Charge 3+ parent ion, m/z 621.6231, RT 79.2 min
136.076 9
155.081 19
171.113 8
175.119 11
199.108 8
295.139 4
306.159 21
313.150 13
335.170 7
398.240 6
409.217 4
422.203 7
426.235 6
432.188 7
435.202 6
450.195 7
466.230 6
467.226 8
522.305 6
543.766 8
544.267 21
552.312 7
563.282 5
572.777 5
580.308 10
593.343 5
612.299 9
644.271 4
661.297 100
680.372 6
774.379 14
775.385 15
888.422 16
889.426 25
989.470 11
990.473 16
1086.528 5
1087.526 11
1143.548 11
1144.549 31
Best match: EPFEFASPDYSALYAR (confidence 90%)
Calculated mass: 1861.8523 Da
Bonds covered: 5 of 15
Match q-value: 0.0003
Source protein: Polyribonucleotide nucleotidyltransferase (pnp, A1B5P9)
Stretches of unproven order: E1-Y10, Y14-A15
Peaks accounted for:
136.076 9 imm. Y
155.081 19 unknown
171.113 8 unknown
175.119 11 y1
199.108 8 a2
295.139 4 unknown
306.159 21 unknown
313.150 13 unknown
335.170 7 unknown
398.240 6 unknown
409.217 4 y3
422.203 7 unknown
426.235 6 unknown
432.188 7 unknown
435.202 6 unknown
450.195 7 unknown
466.230 6 unknown
467.226 8 unknown
522.305 6 y4
543.766 8 unknown
544.267 21 unknown
552.312 7 unknown
563.282 5 unknown
572.777 5 unknown
580.308 10 unknown
593.343 5 y5
612.299 9 unknown
644.271 4 unknown
661.297 100 unknown
680.372 6 y6
774.379 14 unknown
775.385 15 unknown
888.422 16 unknown
889.426 25 unknown
989.470 11 unknown
990.473 16 unknown
1086.528 5 unknown
1087.526 11 unknown
1143.548 11 unknown
1144.549 31 unknown

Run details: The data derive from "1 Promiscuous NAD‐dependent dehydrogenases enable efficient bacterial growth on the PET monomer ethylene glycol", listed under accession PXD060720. The sample comes from Paracoccus denitrificans SD1. Experimental condition: material: cells. Enzyme: trypsin. How were the spectra acquired? On Orbitrap Exploris 480, using HCD.